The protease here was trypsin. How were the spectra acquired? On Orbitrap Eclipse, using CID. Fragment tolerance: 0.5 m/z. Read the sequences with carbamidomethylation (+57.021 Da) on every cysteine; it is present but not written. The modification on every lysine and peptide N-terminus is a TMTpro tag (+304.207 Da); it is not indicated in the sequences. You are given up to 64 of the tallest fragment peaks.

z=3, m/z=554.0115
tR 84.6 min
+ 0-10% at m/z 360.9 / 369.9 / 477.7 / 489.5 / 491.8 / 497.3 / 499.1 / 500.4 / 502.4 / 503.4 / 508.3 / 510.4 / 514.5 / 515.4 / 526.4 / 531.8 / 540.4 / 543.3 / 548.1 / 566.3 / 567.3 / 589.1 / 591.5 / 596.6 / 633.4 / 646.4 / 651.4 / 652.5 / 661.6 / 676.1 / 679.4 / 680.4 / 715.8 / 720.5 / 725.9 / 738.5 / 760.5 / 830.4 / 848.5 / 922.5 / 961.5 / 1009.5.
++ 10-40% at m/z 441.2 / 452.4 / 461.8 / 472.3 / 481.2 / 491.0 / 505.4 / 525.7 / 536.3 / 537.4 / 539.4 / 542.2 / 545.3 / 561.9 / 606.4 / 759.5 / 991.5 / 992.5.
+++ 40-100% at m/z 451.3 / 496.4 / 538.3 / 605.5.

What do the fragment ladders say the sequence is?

A precursor at m/z 554.0115 with charge 3+ means a neutral mass of 1659.013 Da.

y ladder as read from the C-terminus, with water plus a proton (19.018) as the base:
y1 451.3: +432.3 = K(+304.21)
y2 538.3: +87.0 = S
y3 651.4: +113.1 = L/I
y4 738.5: +87.1 = S
Step from the last y ion to MH+: 921.5 = an open gap

b ladder as read from the N-terminus, with a proton (1.007) as the base:
b(n) 646.4: +645.4 = an open gap
b(n) 759.5: +113.1 = L/I
b(n) 922.5: +163.0 = Y
b(n) 1009.5: +87.0 = S
MH+ less water exceeds the last b ion by 632.5, corresponding to an open gap

Reading, N- to C-terminus: <645.4>LYSLSK (unresolved stretches are given as masses). Any L could be I.

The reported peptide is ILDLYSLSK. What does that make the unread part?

645.4 Da is [+304.2071]-ILD, whose residues add up to 645.402.
Peptide mass: 1659.010 Da (calculated).

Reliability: almost certain
Peak identities:
* 369.9 = y4++
* 451.3 = y1
* 452.4 = y1 13C
* 461.8 = b5++
* 496.4 = b6-H2O++
* 505.4 = b6++
* 538.3 = y2
* 539.4 = y2 13C
* 548.1 = parent-H2O+++
* 561.9 = b7++
* 605.5 = b8++
* 633.4 = y3-H2O
* 646.4 = b3
* 651.4 = y3
* 738.5 = y4
* 759.5 = b4
* 760.5 = b4 13C
* 922.5 = b5
* 991.5 = b6-H2O
* 992.5 = b6-H2O 13C
* 1009.5 = b6